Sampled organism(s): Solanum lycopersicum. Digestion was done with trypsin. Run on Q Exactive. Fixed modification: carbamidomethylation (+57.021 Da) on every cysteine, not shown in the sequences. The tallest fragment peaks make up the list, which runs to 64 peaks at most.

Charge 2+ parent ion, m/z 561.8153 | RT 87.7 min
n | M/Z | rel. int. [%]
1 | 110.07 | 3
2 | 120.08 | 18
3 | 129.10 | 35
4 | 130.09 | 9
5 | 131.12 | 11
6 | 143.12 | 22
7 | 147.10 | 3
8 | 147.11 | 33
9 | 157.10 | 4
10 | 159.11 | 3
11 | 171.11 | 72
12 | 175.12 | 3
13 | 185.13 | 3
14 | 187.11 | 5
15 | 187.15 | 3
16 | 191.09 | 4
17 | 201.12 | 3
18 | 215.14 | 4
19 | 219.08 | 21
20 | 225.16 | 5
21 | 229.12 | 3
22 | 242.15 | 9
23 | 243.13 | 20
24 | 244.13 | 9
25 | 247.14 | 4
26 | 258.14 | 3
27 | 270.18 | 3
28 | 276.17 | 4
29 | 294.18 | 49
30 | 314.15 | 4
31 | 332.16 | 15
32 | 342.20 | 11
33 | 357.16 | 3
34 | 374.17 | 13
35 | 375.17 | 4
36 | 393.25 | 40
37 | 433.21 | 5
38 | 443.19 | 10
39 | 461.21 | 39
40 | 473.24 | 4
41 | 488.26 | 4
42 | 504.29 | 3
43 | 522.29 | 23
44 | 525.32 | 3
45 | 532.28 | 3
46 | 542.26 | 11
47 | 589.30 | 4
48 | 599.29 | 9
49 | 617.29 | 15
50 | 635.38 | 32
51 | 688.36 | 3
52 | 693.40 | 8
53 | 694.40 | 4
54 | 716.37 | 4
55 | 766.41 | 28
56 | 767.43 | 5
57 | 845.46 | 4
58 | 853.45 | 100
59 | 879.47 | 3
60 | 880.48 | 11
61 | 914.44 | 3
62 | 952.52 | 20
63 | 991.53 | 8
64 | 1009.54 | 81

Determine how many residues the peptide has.
10 residues in total.

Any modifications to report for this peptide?
Nope.

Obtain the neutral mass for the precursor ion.
The expression (m/z − 1.00728) × 2 evaluates to 1121.616 Da.

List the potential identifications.
IGVSMLEVFK
Estimated confidence: 0.99

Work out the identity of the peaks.
120.08 Imm-F, 129.10 y1-H2O, 130.09 y1-NH3, 143.12 a2, 147.11 y1, 157.10 GV internal, 159.11 VS-CO internal, 171.11 b2, 187.11 VS internal, 191.09 SM-CO internal, 201.12 EV-CO internal, 215.14 LE-CO internal, 219.08 SM internal, 229.12 EV internal, 243.13 LE internal, 244.13 GVS internal, 247.14 VF internal, 270.18 b3, 276.17 y2-H2O, 294.18 y2, 314.15 SML-H2O internal, 332.16 SML internal, 342.20 LEV internal, 374.17 MLE internal, 375.17 GVSM internal, 393.25 y3, 461.21 SMLE internal, 473.24 MLEV internal, 488.26 b5, 504.29 y4-H2O, 522.29 y4, 635.38 y5, 766.41 y6, 853.45 y7, 952.52 y8, 991.53 y9-H2O, 1009.54 y9

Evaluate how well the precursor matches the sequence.
Calculated m/z 561.8150 implies an error of +0.5 ppm.

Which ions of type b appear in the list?
b2, b3 and b5.

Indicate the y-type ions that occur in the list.
y1, y2, y3, y4, y5, y6, y7, y8 and y9.